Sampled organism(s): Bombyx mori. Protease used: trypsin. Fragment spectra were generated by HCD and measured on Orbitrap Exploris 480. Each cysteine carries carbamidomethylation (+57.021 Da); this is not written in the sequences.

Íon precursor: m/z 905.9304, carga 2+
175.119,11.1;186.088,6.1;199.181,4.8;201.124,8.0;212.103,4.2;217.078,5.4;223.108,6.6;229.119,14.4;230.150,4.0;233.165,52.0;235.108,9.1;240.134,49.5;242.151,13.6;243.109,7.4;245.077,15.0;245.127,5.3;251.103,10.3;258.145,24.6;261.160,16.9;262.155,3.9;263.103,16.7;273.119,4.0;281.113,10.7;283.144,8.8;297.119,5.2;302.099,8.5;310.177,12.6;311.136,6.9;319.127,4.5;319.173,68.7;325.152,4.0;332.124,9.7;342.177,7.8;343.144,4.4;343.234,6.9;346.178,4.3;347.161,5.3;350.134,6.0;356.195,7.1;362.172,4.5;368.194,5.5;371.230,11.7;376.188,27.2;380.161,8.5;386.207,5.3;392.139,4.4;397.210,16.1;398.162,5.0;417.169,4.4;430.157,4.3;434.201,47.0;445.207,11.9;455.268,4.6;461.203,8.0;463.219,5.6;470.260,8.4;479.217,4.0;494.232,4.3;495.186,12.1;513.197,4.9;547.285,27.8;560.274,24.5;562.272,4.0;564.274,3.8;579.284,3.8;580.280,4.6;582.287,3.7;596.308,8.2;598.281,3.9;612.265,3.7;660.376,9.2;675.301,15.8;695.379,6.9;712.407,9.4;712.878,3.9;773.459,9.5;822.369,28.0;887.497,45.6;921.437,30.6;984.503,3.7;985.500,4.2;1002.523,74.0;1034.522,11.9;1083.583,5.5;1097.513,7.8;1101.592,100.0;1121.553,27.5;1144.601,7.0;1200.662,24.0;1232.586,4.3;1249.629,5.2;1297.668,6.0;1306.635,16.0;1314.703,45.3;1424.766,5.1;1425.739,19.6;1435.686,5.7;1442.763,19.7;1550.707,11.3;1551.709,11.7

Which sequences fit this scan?
LFDEGQSIVFDYSYK (confidence 99%)

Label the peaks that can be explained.
ion	m/z
a2+	233.165
y7+	921.437
y6+	822.369
y9+	1121.553
b3+	376.188
y4+	560.274
b2+	261.160
y3+	397.210
y11+	1306.635
y5+	675.301
y2+	310.177
y8+	1034.522
y13+ iso1	1551.709
y13+	1550.707
DEG internal	302.099
y12+	1435.686
GQSI internal	386.207
FDYS internal	513.197
VFD internal	362.172
DEGQ internal	430.157
y10-NH3+	1232.586
GQS internal	273.119

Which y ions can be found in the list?
y2, y3, y4, y5, y6, y7, y8, y9, y11, y12 and y13.